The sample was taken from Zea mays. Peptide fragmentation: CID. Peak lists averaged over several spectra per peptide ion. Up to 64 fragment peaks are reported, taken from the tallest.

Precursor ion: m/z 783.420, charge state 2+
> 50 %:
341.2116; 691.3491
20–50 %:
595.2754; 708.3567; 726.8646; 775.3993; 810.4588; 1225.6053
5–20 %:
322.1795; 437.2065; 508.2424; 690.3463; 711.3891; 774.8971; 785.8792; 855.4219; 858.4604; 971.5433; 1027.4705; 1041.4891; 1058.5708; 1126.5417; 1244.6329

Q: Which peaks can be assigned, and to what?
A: 341.2116: y3+ +PPK, 711.3891: y7+, 858.4604: y8+ +F, 971.5433: y9+ +L, 1058.5708: y10+ +S, 1244.6329: y12+ +DA, 691.3491: y13++ +H, 726.8646: y14++ +A, 322.1795: b3+ +LAH, 437.2065: b4+ +D, 508.2424: b5+ +A, 595.2754: b6+ +S, 708.3567: b7+ +L, 855.4219: b8+ +F, 1027.4705: b10+ +GD, 1126.5417: b11+ +V, 1225.6053: b12+ +V, 690.3463: b7-H2O+, 774.8971: parent-NH3++, 775.3993: parent-NH3++ isotope

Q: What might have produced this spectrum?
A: {"LAHDASLFGDVVPPK": "99%"}

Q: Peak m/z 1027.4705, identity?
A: m/z 1027.4705 is due to b10+, that is, the first 10 residues (LAHDASLFGD), charge 1+.

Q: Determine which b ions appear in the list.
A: b3, b4, b5, b6, b7, b8, b10, b11 and b12.

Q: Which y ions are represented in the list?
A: y3, y7, y8, y9, y10, y12, y13 and y14.